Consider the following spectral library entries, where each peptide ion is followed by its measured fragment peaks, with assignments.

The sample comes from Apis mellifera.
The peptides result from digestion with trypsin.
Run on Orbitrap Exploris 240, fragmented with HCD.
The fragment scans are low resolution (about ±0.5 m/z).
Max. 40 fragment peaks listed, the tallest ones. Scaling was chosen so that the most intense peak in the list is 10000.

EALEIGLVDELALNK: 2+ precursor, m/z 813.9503
<peaks>
#1 1184.8|2478 [y11]
#2 1072.8|3496 [y10 isotope]
#3 1071.7|6543 [y10]
#4 901.6|3018 [y8]
#5 802.5|2639 [y7]
#6 698.4|2847
#7 687.4|1682 [y6]
#8 627.4|1674
#9 599.3|2094
#10 558.4|2778 [y5]
#11 528.3|1902 [a5]
#12 457.2|1566
#13 445.4|4524 [y4]
#14 443.3|4216 [b4]
#15 429.3|3362
#16 425.3|2607 [b4-H2O]
#17 415.3|2202 [a4]
#18 385.3|1438
#19 374.3|3599 [y3]
#20 358.2|2228
#21 314.3|7236 [b3]
#22 300.3|1887
#23 296.3|4763 [b3-H2O]
#24 268.2|2046
#25 261.2|4500 [y2]
#26 245.2|1377
#27 244.2|2766
#28 243.2|9419 [y2-H2O]
#29 226.2|1431
#30 215.2|3511
#31 201.2|10000 [b2]
#32 197.2|1379
#33 185.2|3542
#34 183.2|3372 [b2-H2O]
#35 173.2|3516 [a2]
#36 157.2|1581
#37 155.2|1691
#38 147.3|1748 [y1]
#39 136.2|1698
#40 129.1|2076 [y1-H2O]
</peaks>
Reliability: secure

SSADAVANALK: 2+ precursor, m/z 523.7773
<peaks>
#1 873.6|3533
#2 803.5|1494
#3 802.5|4746
#4 687.5|4329
#5 686.5|1619 [y7]
#6 616.5|3955
#7 615.5|2632 [y6]
#8 517.4|5132
#9 516.4|4971 [y5]
#10 446.3|1699
#11 445.4|2362 [y4]
#12 428.3|1473 [y4-NH3]
#13 412.3|2363
#14 357.3|1697
#15 356.3|1631
#16 343.2|2047 [b4-H2O]
#17 331.3|1960 [y3]
#18 299.3|2466
#19 274.2|1683
#20 260.2|2321 [y2]
#21 258.2|3381
#22 257.2|3535
#23 229.2|2791
#24 228.2|5435 [b3-H2O]
#25 201.2|1449
#26 187.2|3340
#27 186.2|2040
#28 185.2|1639
#29 183.2|3337
#30 175.2|6582 [b2]
#31 159.2|3677
#32 158.2|1666
#33 157.2|6392 [b2-H2O]
#34 148.2|1659
#35 147.2|10000 [y1 or a2]
#36 136.2|2058
#37 131.2|2345
#38 130.2|2426
#39 129.2|4917 [y1-H2O]
#40 102.1|2415
</peaks>
Reliability: secure